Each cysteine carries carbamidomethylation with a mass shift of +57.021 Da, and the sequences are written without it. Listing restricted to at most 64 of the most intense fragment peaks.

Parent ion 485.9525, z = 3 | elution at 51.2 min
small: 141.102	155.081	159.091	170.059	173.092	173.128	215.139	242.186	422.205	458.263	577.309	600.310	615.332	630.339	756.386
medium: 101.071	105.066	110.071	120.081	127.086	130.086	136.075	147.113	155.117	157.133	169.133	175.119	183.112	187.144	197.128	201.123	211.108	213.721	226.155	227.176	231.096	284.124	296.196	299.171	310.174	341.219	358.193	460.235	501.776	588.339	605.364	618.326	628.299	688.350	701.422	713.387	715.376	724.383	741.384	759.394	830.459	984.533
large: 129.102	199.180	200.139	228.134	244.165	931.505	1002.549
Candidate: ILNLATELKSEPK, high
Elemental formula: C65H114N16O21
Precursor mass error: +0.8 ppm
Explained intensity: 44%
Backbone bonds with an ion: 10 of 12
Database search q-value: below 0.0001
Source protein: CYTH domain-containing protein (DPMN_175739, A0A9D4E7V0)
Location: 270-282
Precursor neutral mass: 1454.836 Da
Residues the ladder does not order: S10-E11
Marked peaks: {"129.102": "y1-H2O+", "130.086": "y1-NH3+", "147.113": "y1+", "199.180": "a2+", "226.155": "y2-H2O+", "227.176": "b2+", "244.165": "y2+", "299.171": "NLA internal", "341.219": "b3+", "458.263": "ELKS internal", "460.235": "y4+", "501.776": "y9++", "588.339": "y5+", "615.332": "y11++", "701.422": "y6+", "830.459": "y7+", "931.505": "y8+", "984.533": "y9-H2O+", "1002.549": "y9+"}

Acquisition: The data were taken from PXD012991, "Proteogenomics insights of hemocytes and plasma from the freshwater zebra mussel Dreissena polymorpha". Sample source (organism): Dreissena polymorpha. Proteolytic enzyme: trypsin. The peptides were measured on Q Exactive.